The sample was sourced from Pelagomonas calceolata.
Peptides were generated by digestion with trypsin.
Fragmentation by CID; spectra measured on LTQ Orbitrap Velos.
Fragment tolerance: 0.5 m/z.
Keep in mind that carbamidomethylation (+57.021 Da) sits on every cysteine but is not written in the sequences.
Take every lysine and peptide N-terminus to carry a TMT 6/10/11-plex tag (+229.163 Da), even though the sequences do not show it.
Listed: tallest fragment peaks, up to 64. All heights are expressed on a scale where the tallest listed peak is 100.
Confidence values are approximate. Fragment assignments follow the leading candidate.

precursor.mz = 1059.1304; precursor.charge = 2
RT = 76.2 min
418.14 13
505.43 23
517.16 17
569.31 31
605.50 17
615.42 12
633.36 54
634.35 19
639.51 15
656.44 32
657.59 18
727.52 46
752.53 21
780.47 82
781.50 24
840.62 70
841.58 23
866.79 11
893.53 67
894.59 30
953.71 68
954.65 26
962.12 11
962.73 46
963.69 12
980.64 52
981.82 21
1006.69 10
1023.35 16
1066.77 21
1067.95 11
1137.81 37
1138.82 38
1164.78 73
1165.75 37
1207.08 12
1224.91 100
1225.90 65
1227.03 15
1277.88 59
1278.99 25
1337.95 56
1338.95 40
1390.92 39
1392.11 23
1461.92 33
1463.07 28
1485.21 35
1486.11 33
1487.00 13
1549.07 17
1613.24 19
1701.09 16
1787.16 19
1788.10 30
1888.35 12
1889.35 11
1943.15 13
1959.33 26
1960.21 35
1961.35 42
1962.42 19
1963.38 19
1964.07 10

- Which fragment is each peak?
  y6 656.44 | y7 727.52 | y8 840.62 | y9 953.71 | y10 1066.77 | y11 1137.81 | y12 1224.91 | y13 1337.95 | y15 1613.24 | y17 1787.16 | b3 505.43 | b4 633.36 | b5 780.47 | b6 893.53 | b7 980.64 | b9 1164.78 | b10 1277.88 | b11 1390.92 | b12 1461.92 | b13 1549.07 | b17 1943.15 | y6-NH3 639.51 | b4-H2O 615.42 | a4 605.50 | a5 752.53 | y5 or y11++ 569.31 | b4 isotope 634.35 | y6 isotope 657.59 | b5 isotope 781.50 | y8 isotope 841.58 | b6 isotope 894.59 | y9 isotope 954.65 | b7 isotope 981.82 | y10 isotope 1067.95 | b9 isotope 1165.75 | y12 isotope 1225.90 | b10 isotope 1278.99 | y13 isotope 1338.95 | b11 isotope 1392.11 | b12 isotope 1463.07

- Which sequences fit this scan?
  TSSQFLSALLLASPLLAR
Assignment confidence: near certain, 99%
Could also be: none found